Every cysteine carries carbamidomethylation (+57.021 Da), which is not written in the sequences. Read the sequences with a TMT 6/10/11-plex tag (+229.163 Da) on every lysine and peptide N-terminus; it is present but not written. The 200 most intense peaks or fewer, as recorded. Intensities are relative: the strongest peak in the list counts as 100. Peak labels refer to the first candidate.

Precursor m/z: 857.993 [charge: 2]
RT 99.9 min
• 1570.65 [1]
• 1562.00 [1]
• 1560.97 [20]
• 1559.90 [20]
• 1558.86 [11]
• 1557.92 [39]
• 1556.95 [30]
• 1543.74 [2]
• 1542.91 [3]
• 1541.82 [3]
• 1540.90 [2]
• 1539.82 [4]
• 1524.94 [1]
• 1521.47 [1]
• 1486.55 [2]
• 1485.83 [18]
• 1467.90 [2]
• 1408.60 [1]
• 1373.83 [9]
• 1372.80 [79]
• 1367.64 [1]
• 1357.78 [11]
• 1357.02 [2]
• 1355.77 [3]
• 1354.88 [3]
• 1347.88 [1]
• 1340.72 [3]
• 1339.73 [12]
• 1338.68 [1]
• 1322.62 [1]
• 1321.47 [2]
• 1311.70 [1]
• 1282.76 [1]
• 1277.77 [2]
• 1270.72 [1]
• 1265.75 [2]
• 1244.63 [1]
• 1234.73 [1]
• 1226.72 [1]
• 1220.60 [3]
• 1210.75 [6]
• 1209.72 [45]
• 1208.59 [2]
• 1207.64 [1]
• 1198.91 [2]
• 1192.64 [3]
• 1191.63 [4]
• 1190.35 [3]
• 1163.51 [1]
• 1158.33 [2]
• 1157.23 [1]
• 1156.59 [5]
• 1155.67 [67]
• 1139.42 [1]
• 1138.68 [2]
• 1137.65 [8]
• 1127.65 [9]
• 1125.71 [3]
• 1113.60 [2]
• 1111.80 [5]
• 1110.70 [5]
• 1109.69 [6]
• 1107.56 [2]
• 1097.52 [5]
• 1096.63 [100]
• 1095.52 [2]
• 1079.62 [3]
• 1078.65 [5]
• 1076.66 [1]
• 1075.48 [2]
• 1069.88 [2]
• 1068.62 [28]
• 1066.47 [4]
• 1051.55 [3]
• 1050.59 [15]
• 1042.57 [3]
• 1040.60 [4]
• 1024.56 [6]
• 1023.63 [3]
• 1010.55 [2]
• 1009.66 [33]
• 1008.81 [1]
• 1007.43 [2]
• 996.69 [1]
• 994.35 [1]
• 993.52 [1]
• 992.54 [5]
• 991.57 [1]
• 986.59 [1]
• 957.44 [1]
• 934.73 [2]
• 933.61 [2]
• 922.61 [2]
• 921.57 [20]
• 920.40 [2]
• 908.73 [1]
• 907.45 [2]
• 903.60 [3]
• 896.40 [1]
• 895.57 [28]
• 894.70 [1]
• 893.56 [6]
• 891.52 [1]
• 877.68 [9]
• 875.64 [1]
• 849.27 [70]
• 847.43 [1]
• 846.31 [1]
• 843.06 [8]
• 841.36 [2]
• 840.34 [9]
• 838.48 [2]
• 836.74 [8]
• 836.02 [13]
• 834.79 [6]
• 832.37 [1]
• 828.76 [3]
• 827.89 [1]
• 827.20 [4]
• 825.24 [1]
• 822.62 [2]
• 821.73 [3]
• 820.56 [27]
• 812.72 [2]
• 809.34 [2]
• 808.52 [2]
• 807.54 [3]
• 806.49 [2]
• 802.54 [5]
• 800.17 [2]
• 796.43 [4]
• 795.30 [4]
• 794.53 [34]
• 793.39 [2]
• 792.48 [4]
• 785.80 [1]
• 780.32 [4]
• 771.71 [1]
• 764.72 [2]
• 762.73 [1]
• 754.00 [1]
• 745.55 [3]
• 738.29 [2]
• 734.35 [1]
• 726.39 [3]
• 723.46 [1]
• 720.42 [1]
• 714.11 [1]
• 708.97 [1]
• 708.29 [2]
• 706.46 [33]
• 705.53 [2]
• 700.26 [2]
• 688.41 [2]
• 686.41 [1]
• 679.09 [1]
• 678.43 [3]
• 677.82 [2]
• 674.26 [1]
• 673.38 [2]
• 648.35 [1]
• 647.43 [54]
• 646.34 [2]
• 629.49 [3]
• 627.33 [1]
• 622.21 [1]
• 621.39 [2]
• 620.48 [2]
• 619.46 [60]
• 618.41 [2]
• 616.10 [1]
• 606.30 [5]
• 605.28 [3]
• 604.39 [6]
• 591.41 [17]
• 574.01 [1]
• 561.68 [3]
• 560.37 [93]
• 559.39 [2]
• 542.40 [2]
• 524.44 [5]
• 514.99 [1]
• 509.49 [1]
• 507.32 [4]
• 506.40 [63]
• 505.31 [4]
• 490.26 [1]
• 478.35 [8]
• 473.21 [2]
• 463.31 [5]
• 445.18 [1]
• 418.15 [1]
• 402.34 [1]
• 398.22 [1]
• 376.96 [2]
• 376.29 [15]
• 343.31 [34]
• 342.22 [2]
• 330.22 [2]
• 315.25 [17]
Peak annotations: 376.29 = y1 +K; 463.31 = y2 +S; 560.37 = y3 +P; 647.43 = y4 +S; 794.53 = y5 +F; 895.57 = y6 +T; 1009.66 = y7 +N; 1096.63 = y8 +S; 1209.72 = y9 +I; 1372.80 = y10 +Y; 343.31 = b1 +I; 506.40 = b2 +Y; 619.46 = b3 +I; 706.46 = b4 +S; 820.56 = b5 +N; 921.57 = b6 +T; 1068.62 = b7 +F; 1155.67 = b8 +S; 1339.73 = b10 +PS; 629.49 = y4-H2O; 992.54 = y7-NH3; 1078.65 = y8-H2O; 1191.63 = y9-H2O; 688.41 = b4-H2O; 802.54 = b5-H2O; 903.60 = b6-H2O; 1050.59 = b7-H2O; 1137.65 = b8-H2O; 315.25 = a1; 478.35 = a2; 591.41 = a3; 893.56 = a6; 1040.60 = a7; 1127.65 = a8; 849.27 = precursor-H2O 2+; 507.32 = b2 isotope; 620.48 = b3 isotope; 648.35 = y4 isotope; 821.73 = b5 isotope; 896.40 = y6 isotope; 922.61 = b6 isotope; 993.52 = y7-NH3 isotope; 1010.55 = y7 isotope; 1097.52 = y8 isotope; 1156.59 = b8 isotope; 1210.75 = y9 isotope; 1340.72 = b10 isotope; 1373.83 = y10 isotope
Candidates:
- IYISNTFSPSK, 0.99
PTMs: only the fixed ones
Chemical formula: C74[13C]8H129N15[15N]2O22
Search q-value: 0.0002
From protein: SWI/SNF-related matrix-associated actin-dependent regulator of chromatin subfamily D member 2 (SMARCD2, Q92925)
Protein positions: 196-206
Precursor neutral mass: 1713.971 Da
Order not fixed by the main ion series: none

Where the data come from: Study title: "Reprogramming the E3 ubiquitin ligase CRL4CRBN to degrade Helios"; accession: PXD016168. Species of origin: Homo sapiens. Sample conditions: run type: fraction series; strain: Jurkat; material: cells; health: T-cell acute lymphoblastic leukemia cell line; time: 4 hours; tmt channels: vehicle (DMSO) x3, ALV1 1 µM, ALV2 1 µM; fraction: 23. Protein cleavage by trypsin. Fragment spectra were generated by CID and measured on Orbitrap Fusion Lumos. Expect fragment mass errors of up to 0.5 m/z.